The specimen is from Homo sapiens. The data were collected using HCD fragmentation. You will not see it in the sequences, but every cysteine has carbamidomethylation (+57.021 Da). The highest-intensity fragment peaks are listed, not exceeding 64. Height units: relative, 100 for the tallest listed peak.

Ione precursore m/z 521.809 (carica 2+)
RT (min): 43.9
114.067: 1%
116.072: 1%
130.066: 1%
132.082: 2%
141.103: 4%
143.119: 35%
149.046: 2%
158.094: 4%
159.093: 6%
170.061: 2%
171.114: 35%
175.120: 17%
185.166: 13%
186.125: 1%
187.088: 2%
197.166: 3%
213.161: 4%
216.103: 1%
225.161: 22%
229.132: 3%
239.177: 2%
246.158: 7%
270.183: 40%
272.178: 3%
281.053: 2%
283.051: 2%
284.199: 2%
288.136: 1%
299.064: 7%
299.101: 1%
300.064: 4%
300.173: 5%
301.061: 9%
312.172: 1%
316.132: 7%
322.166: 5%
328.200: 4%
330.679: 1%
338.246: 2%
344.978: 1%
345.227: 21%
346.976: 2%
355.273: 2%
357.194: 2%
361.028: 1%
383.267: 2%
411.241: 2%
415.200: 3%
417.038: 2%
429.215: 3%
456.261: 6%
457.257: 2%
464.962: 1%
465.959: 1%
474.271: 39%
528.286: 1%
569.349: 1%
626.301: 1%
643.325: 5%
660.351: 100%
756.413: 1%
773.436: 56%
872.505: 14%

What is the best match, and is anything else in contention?
GLVLWEVAR
Confidence: 0.99
Other candidates: none

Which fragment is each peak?
a2 at 143.119; y1-NH3 at 158.094; imm(W) at 159.093; b2 at 171.114; y1 at 175.120; internal LV-CO at 185.166; internal LV at 213.161; y2-NH3 at 229.132; y2 at 246.158; b3 at 270.183; internal LW-CO at 272.178; internal WE-CO at 288.136; internal LW at 300.173; internal WE at 316.132; y5-NH3++ at 322.166; y3-NH3 at 328.200; y5++ at 330.679; y3 at 345.227; a4 at 355.273; b4 at 383.267; internal WEV at 415.200; internal LWE at 429.215; y4-H2O at 456.261; y4 at 474.271; internal VLWE at 528.286; b5 at 569.349; y5-NH3 at 643.325; y5 at 660.351; y6-NH3 at 756.413; y6 at 773.436; y7 at 872.505

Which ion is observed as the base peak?
Identity of m/z 660.351: y5 - the last 5 residues (WEVAR), charge 1+.

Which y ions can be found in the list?
y1, y2, y3, y4, y5, y6 and y7.

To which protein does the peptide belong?
Activin receptor type-1 (ACVR1, Q04771), residues 408 to 416.

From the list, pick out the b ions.
b2, b3, b4 and b5.